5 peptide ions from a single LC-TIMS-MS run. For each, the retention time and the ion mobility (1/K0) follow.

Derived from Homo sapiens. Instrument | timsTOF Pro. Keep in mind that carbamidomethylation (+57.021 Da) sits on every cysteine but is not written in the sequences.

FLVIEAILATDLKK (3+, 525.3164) RT 91.6 min; 1/K0 = 0.853
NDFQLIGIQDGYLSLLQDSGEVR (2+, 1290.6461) RT 102.6 min; 1/K0 = 1.351
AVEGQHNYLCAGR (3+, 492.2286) RT 25.4 min; 1/K0 = 0.785
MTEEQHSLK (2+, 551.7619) RT 11.1 min; 1/K0 = 0.906
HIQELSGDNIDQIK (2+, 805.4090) RT 41.2 min; 1/K0 = 1.055